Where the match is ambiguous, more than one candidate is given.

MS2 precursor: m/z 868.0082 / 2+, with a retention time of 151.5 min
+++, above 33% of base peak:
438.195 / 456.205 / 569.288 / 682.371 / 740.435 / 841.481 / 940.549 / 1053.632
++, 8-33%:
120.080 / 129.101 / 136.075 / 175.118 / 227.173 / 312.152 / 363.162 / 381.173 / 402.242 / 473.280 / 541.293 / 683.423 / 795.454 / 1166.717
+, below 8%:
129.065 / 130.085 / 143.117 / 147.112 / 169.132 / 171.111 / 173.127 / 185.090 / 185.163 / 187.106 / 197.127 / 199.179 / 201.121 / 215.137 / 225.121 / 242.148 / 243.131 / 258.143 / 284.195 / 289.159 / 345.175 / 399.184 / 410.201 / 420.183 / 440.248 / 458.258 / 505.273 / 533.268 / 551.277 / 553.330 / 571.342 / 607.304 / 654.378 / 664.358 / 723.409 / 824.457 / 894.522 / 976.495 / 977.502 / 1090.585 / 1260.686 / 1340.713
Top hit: [Gln->pyro-Glu]-QLSSGLLLVTGPLALNR
Chance of being right: 0.99
Modified residues: cyclisation to pyroglutamate on the N-terminus
Mass error: -1.2 ppm
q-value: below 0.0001
Organism: Sparus aurata
Observed mass: 1734.002 Da
Explained peaks: 841.481 (y8+); 569.288 (b6+); 940.549 (y9+); 740.435 (y7+); 438.195 (b5-H2O+); 1053.632 (y10+); 456.205 (b5+); 682.371 (b7+); 1166.717 (y11+); 312.152 (b3+); 541.293 (a6+); 795.454 (b8+); 175.118 (y1+); 402.242 (y3+); 381.173 (b4-H2O+); 227.173 (internal LL); 473.280 (y4+); 201.121 (internal LS); 199.179 (internal LL-CO); 289.159 (y2+); 197.127 (a2+); 551.277 (b6-H2O+); 225.121 (b2+); 664.358 (b7-H2O+); 399.184 (b4+); 723.409 (y7-NH3+); 143.117 (internal GL-CO); 173.127 (internal LS-CO); 284.195 (internal GLL); 258.143 (internal SGL); 345.175 (internal LSSG); 171.111 (internal GL); 654.378 (a7+); 894.522 (b9+); 824.457 (y8-NH3+)

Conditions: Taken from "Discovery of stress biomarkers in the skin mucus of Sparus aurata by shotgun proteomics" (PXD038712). Sample from Sparus aurata. Experimental condition: material: skin mucus; treatment: repeated net-handling. Protease for the digest: trypsin. For these measurements the instrument was Q Exactive.